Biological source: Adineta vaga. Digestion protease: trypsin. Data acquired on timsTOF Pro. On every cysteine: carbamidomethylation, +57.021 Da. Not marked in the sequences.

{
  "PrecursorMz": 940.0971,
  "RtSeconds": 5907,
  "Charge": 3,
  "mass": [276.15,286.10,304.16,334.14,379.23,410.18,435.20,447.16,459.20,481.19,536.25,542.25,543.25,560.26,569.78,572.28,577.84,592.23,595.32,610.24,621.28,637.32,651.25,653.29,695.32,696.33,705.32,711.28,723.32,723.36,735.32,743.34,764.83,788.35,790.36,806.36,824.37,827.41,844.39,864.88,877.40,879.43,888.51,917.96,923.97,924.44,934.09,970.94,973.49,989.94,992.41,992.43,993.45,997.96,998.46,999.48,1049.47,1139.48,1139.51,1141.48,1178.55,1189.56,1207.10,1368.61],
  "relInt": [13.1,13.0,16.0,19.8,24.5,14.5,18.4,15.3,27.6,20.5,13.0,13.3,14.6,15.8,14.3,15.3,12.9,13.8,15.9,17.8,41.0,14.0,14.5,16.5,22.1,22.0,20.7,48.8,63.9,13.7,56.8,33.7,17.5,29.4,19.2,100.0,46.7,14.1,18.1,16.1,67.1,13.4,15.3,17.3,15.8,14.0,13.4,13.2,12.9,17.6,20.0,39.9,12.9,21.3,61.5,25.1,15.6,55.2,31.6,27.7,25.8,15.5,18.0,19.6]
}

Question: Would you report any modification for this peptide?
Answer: No modifications to list.

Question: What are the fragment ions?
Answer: y_2 (304.16), int. FDA (334.14), y_3 (435.20), b_4 (481.19), b_5-18 (592.23), b_5 (610.24), y_4 (621.28), b_6-18 (705.32), b_6 (723.32), y_5 (735.32), y_6-18 (788.35), y_6 (806.36), b_7 (824.37), y_7 (877.40), precursor-18^3+ (934.09), y_8 (992.43), y_17^2+ (997.96), y_9 (1139.51)

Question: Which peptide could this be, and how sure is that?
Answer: TYTDELTPIASVCDLFDAANWMER
Confidence in the match: high